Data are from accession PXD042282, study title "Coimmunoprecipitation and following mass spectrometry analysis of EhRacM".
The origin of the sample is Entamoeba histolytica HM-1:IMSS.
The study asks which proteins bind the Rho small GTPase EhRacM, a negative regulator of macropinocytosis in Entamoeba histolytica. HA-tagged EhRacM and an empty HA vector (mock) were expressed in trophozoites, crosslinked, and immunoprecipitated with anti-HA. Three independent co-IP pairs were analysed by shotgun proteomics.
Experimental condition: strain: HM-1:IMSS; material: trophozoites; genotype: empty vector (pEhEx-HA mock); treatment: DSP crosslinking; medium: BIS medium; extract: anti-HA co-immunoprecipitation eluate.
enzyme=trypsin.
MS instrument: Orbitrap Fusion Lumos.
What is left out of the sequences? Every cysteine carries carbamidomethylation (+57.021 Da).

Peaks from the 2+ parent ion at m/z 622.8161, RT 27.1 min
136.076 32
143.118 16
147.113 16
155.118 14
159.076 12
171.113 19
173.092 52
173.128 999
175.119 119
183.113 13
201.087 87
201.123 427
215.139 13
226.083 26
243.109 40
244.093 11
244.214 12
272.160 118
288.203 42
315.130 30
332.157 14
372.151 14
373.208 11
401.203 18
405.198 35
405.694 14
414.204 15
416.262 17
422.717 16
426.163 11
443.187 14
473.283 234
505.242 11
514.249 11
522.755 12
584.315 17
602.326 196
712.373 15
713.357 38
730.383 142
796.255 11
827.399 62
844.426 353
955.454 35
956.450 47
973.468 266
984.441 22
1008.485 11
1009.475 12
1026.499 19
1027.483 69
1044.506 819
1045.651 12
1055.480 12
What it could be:
* TVAENQEGQIR (confident)
Modified residues: none | Calculated mass: 1243.6157 Da | Precursor mass error: +1.6 ppm | Backbone bonds with an ion: 9 of 10 | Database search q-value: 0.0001
Interpreted peaks:
y1: 175.119
y2: 288.203
y3: 416.262
y4: 473.283
y5: 602.326
y6: 730.383
y7: 844.426
y7 2+: 422.717
y8: 973.468
y9: 1044.506
y9 2+: 522.755
b2: 201.123
b3: 272.160
b4: 401.203
y5-H2O: 584.315
y6-H2O: 712.373
y6-NH3: 713.357
y7-NH3: 827.399
y7-NH3 2+: 414.204
y8-H2O: 955.454
y8-NH3: 956.450
y9-H2O: 1026.499
y9-NH3: 1027.483
y9-NH3 2+: 514.249
b2-H2O: 183.113
a2: 173.128
a4: 373.208
internal VA-CO: 143.118
internal VA: 171.113
internal AE-CO: 173.092
internal AE: 201.087
internal EN-H2O: 226.083
internal NQ: 243.109
internal EN: 244.093
internal AEN: 315.130
internal ENQ: 372.151
internal AENQ: 443.187